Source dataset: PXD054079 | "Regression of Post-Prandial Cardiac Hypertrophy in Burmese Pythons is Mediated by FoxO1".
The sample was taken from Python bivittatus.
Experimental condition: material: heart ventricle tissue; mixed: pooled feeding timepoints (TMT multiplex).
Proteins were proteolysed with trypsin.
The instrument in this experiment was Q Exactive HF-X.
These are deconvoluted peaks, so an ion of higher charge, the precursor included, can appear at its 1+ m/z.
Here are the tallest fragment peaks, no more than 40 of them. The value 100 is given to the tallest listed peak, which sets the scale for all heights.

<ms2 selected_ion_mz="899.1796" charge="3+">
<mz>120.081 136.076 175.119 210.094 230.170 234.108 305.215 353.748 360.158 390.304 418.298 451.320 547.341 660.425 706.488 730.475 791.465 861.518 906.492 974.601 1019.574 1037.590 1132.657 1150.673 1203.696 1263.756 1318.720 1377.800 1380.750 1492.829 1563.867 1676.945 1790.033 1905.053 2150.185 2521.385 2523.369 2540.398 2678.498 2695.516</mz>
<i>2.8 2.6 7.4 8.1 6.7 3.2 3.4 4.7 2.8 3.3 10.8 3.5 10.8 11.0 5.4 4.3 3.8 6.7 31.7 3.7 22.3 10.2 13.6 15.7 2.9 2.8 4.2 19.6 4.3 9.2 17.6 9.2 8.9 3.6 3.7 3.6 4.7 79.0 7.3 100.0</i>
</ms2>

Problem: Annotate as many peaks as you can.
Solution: 175.119 -> y1, 305.215 -> intact tag, 353.748 -> y3²⁺, 360.158 -> int LMD, 390.304 -> a1, 418.298 -> b1, 547.341 -> b2, 660.425 -> b3, 706.488 -> y3, 791.465 -> b4, 906.492 -> b5, 1019.574 -> b6, 1037.590 -> y6, 1132.657 -> b7, 1150.673 -> y7, 1203.696 -> b8, 1263.756 -> y8, 1318.720 -> b9, 1377.800 -> y9, 1492.829 -> y10, 1563.867 -> y11, 1676.945 -> y12, 1790.033 -> y13, 1905.053 -> y14, 2521.385 -> b17, 2695.516 -> parent

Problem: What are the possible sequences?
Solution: (tmtpro)-LELMDIIADNILSEDK(tmtpro)VR
Assignment confidence: firm

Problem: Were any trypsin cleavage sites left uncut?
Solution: Yes; the enzyme missed 1, after K16.